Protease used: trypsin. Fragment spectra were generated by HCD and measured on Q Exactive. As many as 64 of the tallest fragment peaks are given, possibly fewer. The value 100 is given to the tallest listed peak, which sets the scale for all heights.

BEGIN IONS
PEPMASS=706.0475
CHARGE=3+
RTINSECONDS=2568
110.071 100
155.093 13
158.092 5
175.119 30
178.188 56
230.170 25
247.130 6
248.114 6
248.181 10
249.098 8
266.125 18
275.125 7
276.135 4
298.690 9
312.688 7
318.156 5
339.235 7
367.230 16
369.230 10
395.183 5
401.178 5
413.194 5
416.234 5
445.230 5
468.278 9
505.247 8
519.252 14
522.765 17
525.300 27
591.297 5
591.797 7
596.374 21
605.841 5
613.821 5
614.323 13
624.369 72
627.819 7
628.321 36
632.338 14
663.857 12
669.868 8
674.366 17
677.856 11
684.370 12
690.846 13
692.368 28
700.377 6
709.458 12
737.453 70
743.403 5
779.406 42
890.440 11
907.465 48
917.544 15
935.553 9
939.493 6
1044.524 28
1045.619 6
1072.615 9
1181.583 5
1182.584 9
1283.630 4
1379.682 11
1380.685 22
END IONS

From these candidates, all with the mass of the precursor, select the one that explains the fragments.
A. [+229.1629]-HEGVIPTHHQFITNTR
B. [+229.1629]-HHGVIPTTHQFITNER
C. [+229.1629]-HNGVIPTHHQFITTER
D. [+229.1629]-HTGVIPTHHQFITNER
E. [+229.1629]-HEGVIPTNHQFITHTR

Candidate D. The b and y ions that match come to 3 for A, 9 for B, 2 for C, 19 for D and 3 for E.

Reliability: 99%
Fragment assignments: 110.071 imm H, 158.092 y1-NH3, 175.119 y1, 230.170 tag ion, 247.130 int(HH-CO), 266.125 int(HQ), 275.125 int(HH), 276.135 int(QF), 312.688 b4²⁺, 339.235 a1, 367.230 b1, 369.230 b5²⁺, 401.178 y3-NH3, 413.194 int(HQF), 445.230 y7-H2O²⁺, 468.278 b2, 519.252 y4, 522.765 y8²⁺, 525.300 b3, 591.297 y9²⁺, 591.797 y9²⁺ iso1, 596.374 a4, 614.323 y5-H2O, 624.369 b4, 632.338 y5, 700.377 p-NH3³⁺, 709.458 a5, 737.453 b5, 779.406 y6, 890.440 y7-NH3, 907.465 y7, 917.544 b7-H2O, 935.553 b7, 1044.524 y8, 1072.615 b8, 1181.583 y9, 1379.682 y11